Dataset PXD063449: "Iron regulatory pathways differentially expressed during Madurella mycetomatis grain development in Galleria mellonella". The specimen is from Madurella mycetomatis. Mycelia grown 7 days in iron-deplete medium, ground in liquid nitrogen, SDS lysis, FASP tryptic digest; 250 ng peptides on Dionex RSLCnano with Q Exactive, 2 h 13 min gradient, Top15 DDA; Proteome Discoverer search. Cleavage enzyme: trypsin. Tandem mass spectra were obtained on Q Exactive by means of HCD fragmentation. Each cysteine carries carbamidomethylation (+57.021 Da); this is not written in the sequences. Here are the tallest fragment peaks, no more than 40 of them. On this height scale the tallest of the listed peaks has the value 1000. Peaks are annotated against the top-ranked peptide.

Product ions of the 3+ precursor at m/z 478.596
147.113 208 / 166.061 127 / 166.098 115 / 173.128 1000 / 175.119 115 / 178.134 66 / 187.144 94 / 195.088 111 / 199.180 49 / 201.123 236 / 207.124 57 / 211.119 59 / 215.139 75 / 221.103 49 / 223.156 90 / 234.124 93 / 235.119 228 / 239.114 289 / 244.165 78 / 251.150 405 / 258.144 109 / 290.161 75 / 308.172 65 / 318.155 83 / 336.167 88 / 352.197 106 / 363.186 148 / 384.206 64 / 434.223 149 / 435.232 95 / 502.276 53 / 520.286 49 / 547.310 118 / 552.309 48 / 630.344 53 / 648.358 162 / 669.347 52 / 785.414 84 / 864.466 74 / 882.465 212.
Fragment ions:
a2 173.128
int LH 251.150
int HT 239.114
b2 201.123
int PH 235.119
y8 882.465
y1 147.113
y6 648.358
y4 434.223
y3 363.186
y5 547.310
y2-H2O 258.144
int LHT 352.197
b8-H2O²⁺ 435.232
int TL-CO 187.144
int LH-CO 223.156
int HTP 336.167
y7 785.414
int HTP-H2O 318.155
int TL 215.139
y8-H2O 864.466
y7-H2O²⁺ 384.206
int HT-CO 211.119
int PH-CO 207.124
y6-H2O 630.344
int PHTLA 520.286
int HT-H2O 221.103
b5 552.309
Candidate peptides:
1. SLLHTPHTLASEK - very high
PTMs: none | Chemical formula: C63H104N18O20 | Calculated mass: 1432.7674 Da | From protein: 5-methyltetrahydropteroyltriglutamate--homocysteine S-methyltransferase (MMYC01_210175, A0A175VRB1) | Residues: 332-344 | Taxon: Madurella mycetomatis | Cleavage: one end was not made by the enzyme | Order not shown by the fragments: S1-L2, L3-T5, S11-E12